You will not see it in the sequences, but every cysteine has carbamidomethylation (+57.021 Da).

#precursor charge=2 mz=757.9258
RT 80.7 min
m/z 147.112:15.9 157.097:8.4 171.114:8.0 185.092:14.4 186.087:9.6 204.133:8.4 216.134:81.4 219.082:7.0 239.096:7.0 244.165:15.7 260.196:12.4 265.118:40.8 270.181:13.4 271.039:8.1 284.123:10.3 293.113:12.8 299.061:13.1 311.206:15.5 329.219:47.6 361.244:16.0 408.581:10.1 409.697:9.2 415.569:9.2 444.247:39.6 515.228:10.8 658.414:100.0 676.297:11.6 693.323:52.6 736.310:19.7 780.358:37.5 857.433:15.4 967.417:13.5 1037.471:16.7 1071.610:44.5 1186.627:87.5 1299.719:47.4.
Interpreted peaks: {"y(1)": 147.112, "internal GL": 171.114, "b(2)": 216.134, "y(2)": 260.196, "b(3)-H2O": 311.206, "b(3)": 329.219, "y(3)": 361.244, "b(4)": 444.247, "y(6)": 658.414, "b(8)": 857.433, "y(10)": 1071.610, "y(11)": 1186.627, "y(12)": 1299.719}
Peptide: SKIN(+0.98)GLQDPTVTLK (firm, 99%)
Formula: C66H115N17O23; Precursor mass error: +1.2 ppm; Share of listed intensity explained: 60%; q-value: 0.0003; Protein: Uncharacterized protein (Bd0674, Q6MQ13); Position in protein: 94-107; Observed mass: 1513.837 Da

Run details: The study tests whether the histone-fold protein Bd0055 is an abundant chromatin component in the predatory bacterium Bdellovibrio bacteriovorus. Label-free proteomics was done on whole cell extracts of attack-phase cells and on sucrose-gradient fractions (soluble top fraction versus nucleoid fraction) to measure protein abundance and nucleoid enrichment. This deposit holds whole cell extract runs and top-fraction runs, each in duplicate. Experimental condition: organism: Bdellovibrio bacteriovorus; material: cells; extract: whole cell extract; method: Q Exactive, HCD, 120 min gradient. The proteins had been digested by trypsin. The peptide ions were fragmented by HCD.